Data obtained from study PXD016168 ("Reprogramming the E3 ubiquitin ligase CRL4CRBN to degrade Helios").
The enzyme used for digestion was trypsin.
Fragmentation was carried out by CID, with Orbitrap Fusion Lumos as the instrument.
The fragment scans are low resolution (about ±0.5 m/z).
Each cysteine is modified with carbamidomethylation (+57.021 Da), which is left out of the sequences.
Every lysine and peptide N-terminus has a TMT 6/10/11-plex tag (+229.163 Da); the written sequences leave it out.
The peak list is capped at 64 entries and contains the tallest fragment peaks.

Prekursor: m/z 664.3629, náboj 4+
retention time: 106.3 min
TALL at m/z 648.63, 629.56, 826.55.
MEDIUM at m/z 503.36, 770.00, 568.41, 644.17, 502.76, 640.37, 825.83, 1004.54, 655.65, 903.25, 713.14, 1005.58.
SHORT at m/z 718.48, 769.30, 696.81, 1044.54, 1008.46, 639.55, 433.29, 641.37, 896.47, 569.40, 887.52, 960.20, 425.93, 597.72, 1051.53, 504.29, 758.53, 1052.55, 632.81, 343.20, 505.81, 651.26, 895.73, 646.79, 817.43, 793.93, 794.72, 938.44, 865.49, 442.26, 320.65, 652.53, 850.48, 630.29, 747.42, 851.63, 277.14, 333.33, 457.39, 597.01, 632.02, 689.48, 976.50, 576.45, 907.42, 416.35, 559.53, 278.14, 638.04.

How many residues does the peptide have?
A total of 22 residues.

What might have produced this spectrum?
#1 LPQPAESSTHM(+15.99)LLPGPLHSLQR (99%)

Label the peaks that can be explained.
{"416.35": "y(3)", "503.36": "y(4)", "640.37": "y(5)", "850.48": "y(7)", "907.42": "y(8)", "1004.54": "y(9)", "502.76": "y(9)++", "689.48": "y(12)++", "895.73": "y(16)++", "960.20": "y(17)++", "1044.54": "y(19)++", "696.81": "y(19)+++", "343.20": "b(1)", "568.41": "b(3)", "865.49": "b(6)", "713.14": "b(11)++", "769.30": "b(12)++", "825.83": "b(13)++", "903.25": "b(15)++", "718.48": "b(5)-H2O or b(18)+++", "504.29": "y(4) isotope", "569.40": "b(3) isotope", "641.37": "y(5) isotope", "1005.58": "y(9) isotope"}

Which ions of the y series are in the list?
y3, y4, y5, y7, y8, y9, y12, y16, y17 and y19.

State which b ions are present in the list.
b1, b3, b6, b11, b12, b13 and b15.

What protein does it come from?
Nesprin-2 (SYNE2, Q8WXH0), residues 5456 to 5477.

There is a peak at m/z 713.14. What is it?
At m/z 713.14 the ion is b(11)++, which denotes the first 11 residues (LPQPAESSTHM), charge 2+.